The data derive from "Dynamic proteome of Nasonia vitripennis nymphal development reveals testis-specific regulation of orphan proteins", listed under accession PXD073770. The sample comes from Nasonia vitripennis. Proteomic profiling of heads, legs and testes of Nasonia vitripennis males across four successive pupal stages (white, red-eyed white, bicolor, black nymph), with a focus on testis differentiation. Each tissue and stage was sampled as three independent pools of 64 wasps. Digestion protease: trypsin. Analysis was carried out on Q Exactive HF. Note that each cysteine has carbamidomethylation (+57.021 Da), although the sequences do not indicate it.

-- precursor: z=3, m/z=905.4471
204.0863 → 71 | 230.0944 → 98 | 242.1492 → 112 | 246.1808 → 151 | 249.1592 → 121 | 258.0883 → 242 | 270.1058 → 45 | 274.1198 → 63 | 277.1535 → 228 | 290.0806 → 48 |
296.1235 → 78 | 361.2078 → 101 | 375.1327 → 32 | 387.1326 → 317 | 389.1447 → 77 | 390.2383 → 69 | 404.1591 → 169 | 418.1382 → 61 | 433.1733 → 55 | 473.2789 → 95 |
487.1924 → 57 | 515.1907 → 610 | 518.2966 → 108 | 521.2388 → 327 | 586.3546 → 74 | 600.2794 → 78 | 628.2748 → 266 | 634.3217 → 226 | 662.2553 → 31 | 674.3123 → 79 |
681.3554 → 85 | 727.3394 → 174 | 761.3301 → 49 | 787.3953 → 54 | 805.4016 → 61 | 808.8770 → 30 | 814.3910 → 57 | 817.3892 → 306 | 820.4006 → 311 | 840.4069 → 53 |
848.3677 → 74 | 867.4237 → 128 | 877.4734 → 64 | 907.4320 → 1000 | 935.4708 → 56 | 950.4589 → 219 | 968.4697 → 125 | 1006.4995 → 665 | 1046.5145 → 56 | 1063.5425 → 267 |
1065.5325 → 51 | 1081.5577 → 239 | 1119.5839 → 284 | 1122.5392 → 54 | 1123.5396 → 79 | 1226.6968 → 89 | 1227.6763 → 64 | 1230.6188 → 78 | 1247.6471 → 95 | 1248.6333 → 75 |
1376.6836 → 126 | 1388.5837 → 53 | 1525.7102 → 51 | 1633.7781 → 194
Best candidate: YLLQYGETIPCEQLVSWLCDVK
Reliability: confident
Molecular formula: C123H188N28O37S2 | Theoretical neutral mass: 2713.3132 Da | Mass error: +2.3 ppm | Share of listed intensity explained: 79% | Bond coverage: 17 of 21 | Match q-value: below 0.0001 | Measured neutral mass: 2713.319 Da | Order taken from the database: Y1-L2, G6-E7, P10-C11, V21-K22
Identified fragments: y2 (246.18), y3 (361.21), y4 (521.24), y5 (634.32), y6 (820.40), y7 (907.43), y8 (1006.50), y9 (1119.58), y10 (1247.65), y11 (1376.68), y13 (1633.78), y13^2+ (817.39), b2 (277.15), b3 (390.24), b4 (518.30), b5 (681.36), b7 (867.42), b8 (968.47), b9 (1081.56), y10-NH3 (1230.62), y13-NH3^2+ (808.88), b8-H2O (950.46), b9-H2O (1063.54), a2 (249.16), internal-PC-CO (230.09), internal-LQ (242.15), internal-PC (258.09), internal-SW (274.12), internal-CE (290.08), internal-CDV (375.13), internal-PCE (387.13), internal-CEQ (418.14), internal-PCEQ (515.19), internal-PCEQL (628.27), internal-PCEQLV (727.34)